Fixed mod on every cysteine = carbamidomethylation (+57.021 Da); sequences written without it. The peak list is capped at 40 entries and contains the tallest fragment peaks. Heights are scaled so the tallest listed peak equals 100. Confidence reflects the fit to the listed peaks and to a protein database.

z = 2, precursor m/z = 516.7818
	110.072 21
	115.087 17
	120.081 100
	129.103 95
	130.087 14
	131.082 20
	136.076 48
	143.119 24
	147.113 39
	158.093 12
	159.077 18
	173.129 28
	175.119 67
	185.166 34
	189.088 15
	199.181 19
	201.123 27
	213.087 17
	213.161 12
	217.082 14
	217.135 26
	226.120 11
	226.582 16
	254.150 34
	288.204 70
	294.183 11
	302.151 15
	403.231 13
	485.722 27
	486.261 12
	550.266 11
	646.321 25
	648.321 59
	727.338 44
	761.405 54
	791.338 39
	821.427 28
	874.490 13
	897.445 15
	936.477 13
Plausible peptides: {"ASLLTDDGIK": "90%"}
Modifications: none | Chemical formula: C44H77N11O17 | Theoretical neutral mass: 1031.5499 Da | Precursor mass error: -0.8 ppm | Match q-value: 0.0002 | Precursor neutral mass: 1031.549 Da
Peak identities: y1-H2O (129.103), y1-NH3 (130.087), a2 (131.082), y1 (147.113), b2 (159.077), b3-H2O (254.150), y6 (648.321), y7 (761.405), y8 (874.490)

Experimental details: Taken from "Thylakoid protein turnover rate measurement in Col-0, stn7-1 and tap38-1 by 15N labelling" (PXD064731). Sample: Arabidopsis thaliana. Sample details: strain: Col-0; genotype: wild type; treatment: 15N metabolic labelling. Proteins were proteolysed with trypsin. Fragment spectra were generated by HCD and measured on Orbitrap Exploris 240.